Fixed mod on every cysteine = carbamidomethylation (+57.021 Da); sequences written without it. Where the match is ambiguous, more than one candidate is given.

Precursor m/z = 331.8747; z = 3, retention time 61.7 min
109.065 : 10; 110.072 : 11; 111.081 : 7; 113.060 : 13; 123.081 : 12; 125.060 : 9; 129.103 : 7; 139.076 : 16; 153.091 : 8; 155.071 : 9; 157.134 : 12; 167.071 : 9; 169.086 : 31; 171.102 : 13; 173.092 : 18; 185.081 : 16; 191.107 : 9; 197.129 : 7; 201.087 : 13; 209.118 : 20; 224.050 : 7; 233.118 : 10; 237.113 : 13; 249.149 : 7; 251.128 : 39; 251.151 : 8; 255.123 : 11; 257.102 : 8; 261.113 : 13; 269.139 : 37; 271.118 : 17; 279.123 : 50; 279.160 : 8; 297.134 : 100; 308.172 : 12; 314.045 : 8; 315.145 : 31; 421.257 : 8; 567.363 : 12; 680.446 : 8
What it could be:
1. LAELGLHLK | very likely, 90%
Calculated mass: 992.6019 Da
Cleavages seen: 2 of 8
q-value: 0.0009
Protein match: Calcium-binding and coiled-coil domain-containing protein 1 (CALCOCO1, Q9P1Z2)
Precursor neutral mass: 992.602 Da
Order taken from the database: L1-E3, G5-K9
Peak labels: 567.363 = y5, 680.446 = y6, 129.103 = y1-H2O, 157.134 = a2, 110.072 = Imm-H

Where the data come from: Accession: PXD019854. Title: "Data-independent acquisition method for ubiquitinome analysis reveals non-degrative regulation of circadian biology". This sample is of Homo sapiens origin. Conditions of this sample: strain: U2OS; material: cells; treatment: MG132 (proteasome inhibitor); dose: 10 µM; time: 4 h; medium: DMEM with 10% fetal bovine serum; extract: diGly (K-ε-GG) antibody enrichment; fraction: pool P1. Protein digestion was performed with trypsin. Data were collected with HCD fragmentation on Q Exactive.